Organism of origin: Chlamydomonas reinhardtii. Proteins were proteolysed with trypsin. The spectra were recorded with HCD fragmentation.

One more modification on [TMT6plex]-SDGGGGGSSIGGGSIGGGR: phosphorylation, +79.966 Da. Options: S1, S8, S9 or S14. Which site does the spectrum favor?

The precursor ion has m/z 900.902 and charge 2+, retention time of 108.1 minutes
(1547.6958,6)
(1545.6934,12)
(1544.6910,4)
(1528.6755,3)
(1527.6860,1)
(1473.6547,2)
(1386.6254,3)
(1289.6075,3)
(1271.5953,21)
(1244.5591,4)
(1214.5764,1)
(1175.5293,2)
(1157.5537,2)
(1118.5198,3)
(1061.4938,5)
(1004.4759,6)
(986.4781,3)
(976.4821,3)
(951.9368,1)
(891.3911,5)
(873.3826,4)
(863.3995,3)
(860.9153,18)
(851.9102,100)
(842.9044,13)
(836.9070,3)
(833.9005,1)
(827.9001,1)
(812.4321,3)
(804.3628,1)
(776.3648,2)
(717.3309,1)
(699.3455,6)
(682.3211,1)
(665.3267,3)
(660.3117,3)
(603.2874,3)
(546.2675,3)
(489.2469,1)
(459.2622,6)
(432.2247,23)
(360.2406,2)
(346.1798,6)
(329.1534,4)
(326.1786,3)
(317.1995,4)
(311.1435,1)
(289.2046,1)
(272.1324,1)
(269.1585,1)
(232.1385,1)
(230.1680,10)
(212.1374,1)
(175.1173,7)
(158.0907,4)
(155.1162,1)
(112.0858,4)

A modification at S14 accounts for b9 at 891.3911, b10 at 1004.4759 and b11 at 1061.4938, whereas one at S9 does not. Compatible with b9 at 891.3911, b10 at 1004.4759 and b11 at 1061.4938: S14. Not compatible: S8. Localization to S14 is in line with b2 at 432.2247, b9 at 891.3911 and b10 at 1004.4759; localization to S1 is not. So it is S14: [TMT6plex]-SDGGGGGSSIGGGS[Phospho]IGGGR.

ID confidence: 0.90
Assignments: 851.9102 = prec-H3PO4++ | 432.2247 = b2 | 1271.5953 = y17-H3PO4 | 230.1680 = whole tag | 175.1173 = y1 | 346.1798 = y4 | 1004.4759 = b10 | 699.3455 = y9-H3PO4 | 459.2622 = y5 | 891.3911 = b9 | 1061.4938 = b11 | 317.1995 = b1 | 873.3826 = b9-H2O | 1244.5591 = b14-H3PO4 | 112.0858 = imm. R-NH3 | 158.0907 = y1-NH3 | 329.1534 = y4-NH3 | 863.3995 = a9 | 976.4821 = a10 | 1386.6254 = y18-H3PO4 | 1118.5198 = b12 | 546.2675 = b4 | 660.3117 = b6 | 812.4321 = y10-H3PO4 | 603.2874 = b5 | 1157.5537 = y15-H3PO4 | 1175.5293 = b13 | 776.3648 = a8 | 804.3628 = b8 | 1214.5764 = y16-H3PO4 | 232.1385 = y2 | 289.2046 = a1 | 717.3309 = b7 | 489.2469 = b3 | 272.1324 = y3-NH3